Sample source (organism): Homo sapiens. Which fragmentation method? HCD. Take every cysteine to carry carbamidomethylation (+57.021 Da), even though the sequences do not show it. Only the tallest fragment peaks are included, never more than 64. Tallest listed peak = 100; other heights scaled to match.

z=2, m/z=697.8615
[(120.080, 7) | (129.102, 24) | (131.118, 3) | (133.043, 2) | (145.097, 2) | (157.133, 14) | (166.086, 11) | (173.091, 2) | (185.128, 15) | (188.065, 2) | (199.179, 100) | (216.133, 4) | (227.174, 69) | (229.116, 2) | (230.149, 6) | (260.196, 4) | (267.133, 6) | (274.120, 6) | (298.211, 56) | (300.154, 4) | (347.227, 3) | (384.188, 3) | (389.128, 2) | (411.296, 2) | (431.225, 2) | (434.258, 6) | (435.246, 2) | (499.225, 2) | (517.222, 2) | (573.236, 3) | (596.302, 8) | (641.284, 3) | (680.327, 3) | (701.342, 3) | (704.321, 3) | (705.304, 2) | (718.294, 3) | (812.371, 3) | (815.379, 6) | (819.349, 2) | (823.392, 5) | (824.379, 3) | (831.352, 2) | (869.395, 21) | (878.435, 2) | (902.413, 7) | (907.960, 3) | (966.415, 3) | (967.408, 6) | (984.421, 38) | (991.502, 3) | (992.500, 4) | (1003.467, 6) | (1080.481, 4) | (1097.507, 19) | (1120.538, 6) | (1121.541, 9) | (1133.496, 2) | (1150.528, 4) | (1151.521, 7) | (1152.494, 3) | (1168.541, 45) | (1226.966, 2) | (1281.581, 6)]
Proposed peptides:
- IIALDGDTKNSTF (99%)
Modified residues: none
Molecular formula: C61H99N15O22
Mass error: -0.3 ppm
Share of listed intensity explained: 73%
Bonds covered: 8 of 12
From protein: Transketolase (TKT, P29401)
Protein positions: 335-347
Organism: Homo sapiens
Measured neutral mass: 1393.708 Da
Residues the ladder does not order: D7-T8, K9-S11
Fragment ions: {"120.080": "F immonium", "157.133": "int. IA-CO", "166.086": "y1", "185.128": "int. IA", "199.179": "a2", "227.174": "b2", "229.116": "int. LD", "230.149": "int. TK", "267.133": "y2", "298.211": "b3", "300.154": "int. ALD", "389.128": "int. DGDT", "411.296": "b4", "431.225": "int. TKNS", "596.302": "y5", "680.327": "y6-NH3", "812.371": "y7", "869.395": "y8", "966.415": "y9-H2O", "984.421": "y9", "1080.481": "y10-NH3", "1097.507": "y10", "1150.528": "y11-H2O", "1151.521": "y11-NH3", "1168.541": "y11"}